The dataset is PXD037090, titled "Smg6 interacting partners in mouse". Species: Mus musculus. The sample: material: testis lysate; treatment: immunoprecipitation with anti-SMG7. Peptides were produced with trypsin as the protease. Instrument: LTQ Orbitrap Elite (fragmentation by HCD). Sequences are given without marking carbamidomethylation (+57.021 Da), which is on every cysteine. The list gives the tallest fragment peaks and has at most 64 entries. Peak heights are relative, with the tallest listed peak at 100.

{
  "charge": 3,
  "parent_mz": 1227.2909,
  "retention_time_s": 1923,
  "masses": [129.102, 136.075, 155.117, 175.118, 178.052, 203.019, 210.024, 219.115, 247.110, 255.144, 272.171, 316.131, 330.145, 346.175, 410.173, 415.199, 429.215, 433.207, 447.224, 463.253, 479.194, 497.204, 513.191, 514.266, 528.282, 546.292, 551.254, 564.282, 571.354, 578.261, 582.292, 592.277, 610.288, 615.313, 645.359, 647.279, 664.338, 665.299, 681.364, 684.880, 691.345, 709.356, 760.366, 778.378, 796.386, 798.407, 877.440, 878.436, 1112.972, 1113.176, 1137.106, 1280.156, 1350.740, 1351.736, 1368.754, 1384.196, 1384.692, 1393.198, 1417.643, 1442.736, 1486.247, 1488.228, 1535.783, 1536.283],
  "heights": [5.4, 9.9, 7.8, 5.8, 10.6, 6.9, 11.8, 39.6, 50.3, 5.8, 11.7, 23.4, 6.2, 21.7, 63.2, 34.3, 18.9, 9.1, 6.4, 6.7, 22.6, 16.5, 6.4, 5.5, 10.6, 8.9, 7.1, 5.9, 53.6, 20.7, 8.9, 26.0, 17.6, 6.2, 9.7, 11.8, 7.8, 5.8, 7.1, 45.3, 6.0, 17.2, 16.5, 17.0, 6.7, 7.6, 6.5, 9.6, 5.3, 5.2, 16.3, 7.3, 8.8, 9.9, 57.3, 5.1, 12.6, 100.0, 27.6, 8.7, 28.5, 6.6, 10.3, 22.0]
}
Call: M(ox)VYSLVSVPEGNDISSIFELDPTTLRGGDSLVPR
Reliability: strong, 90%
Chemical formula: C161H259N41O55S | Precursor error: +1.6 ppm | Bonds covered: 13 of 33 | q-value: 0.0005 | Protein's organism: Mus musculus | Precursor neutral mass: 3678.851 Da | Order taken from the database: M1-V2, P9-E10, G11-D13, I14-D21, P22-D29, S30-V32
Peak annotations:
175.118,y1
272.171,y2
571.354,y5
1368.754,y13
684.880,y13++
1137.106,y21++
1280.156,y24++
1393.198,y26++
1442.736,y27++
1486.247,y28++
1535.783,y29++
247.110,b2
410.173,b3
497.204,b4
610.288,b5
709.356,b6
796.386,b7
255.144,y2-NH3
1350.740,y13-H2O
1351.736,y13-NH3
1384.196,y26-H2O++
1384.692,y26-NH3++
346.175,b3-CH4SO
433.207,b4-CH4SO
479.194,b4-H2O
546.292,b5-CH4SO
592.277,b5-H2O
645.359,b6-CH4SO
691.345,b6-H2O
778.378,b7-H2O
877.440,b8-H2O
219.115,a2
582.292,a5
681.364,a6
463.253,int VYSL
513.191,int PEGND
136.075,Y immonium
1536.283,y29++ M+1